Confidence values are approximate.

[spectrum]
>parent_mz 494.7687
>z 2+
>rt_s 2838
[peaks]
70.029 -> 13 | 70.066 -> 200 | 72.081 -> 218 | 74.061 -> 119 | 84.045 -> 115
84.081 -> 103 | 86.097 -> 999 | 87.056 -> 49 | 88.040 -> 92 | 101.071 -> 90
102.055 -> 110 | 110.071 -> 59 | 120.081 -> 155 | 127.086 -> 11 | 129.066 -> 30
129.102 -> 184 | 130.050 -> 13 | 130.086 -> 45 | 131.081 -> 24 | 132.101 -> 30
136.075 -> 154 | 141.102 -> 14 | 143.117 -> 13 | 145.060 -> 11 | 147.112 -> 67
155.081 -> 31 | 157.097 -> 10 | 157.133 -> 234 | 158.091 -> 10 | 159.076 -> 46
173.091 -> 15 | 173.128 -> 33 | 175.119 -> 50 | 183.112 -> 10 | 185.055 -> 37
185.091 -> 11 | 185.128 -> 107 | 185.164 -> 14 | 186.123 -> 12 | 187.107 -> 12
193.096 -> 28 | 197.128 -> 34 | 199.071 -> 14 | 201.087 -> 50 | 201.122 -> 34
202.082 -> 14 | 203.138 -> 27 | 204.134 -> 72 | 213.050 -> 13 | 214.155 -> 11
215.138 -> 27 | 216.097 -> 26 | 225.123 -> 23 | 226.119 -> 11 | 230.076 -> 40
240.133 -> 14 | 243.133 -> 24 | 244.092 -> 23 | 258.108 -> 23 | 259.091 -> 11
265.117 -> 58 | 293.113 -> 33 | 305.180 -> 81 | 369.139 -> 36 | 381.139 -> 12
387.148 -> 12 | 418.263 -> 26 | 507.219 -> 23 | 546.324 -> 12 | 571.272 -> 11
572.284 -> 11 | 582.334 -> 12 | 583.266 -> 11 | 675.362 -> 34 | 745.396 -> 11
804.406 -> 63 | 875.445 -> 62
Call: LAEEQLTGK (99%)
Molecular formula: C42H73N11O16
Mass error: -0.8 ppm
Bond coverage: 8 of 8
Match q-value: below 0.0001
Source protein: Sex hormone-binding globulin (shbg, Q64HD0)
Taxon: Danio rerio
Order taken from the database: none
Fragment ions: 147.112 is y1 +K, 204.134 is y2 +G, 305.180 is y3 +T, 418.263 is y4 +L, 546.324 is y5 +Q, 675.362 is y6 +E, 804.406 is y7 +E, 875.445 is y8 +A, 185.128 is b2 +LA, 571.272 is b5 +EEQ, 129.102 is y1-H2O, 130.086 is y1-NH3, 186.123 is y2-H2O, 187.107 is y2-NH3, 201.122 is y4-NH3++, 157.133 is a2, 131.081 is int TG-CO, 159.076 is int TG, 173.091 is int AE-CO, 197.128 is int LT-H2O, 201.087 is int AE, 215.138 is int LT, 258.108 is int EQ, 259.091 is int EE, 369.139 is int EEQ-H2O, 387.148 is int EEQ, 74.061 is imm. T, 84.045 is imm. E-H2O, 84.081 is imm. K-NH3, 86.097 is imm. L/I, 101.071 is imm. Q, 102.055 is imm. E

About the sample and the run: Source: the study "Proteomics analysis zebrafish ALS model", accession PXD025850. Sample source (organism): Danio rerio. Conditions of this sample: material: whole larvae; time: 6 days post fertilization. The enzyme used for digestion was trypsin. Acquisition was done on Q Exactive.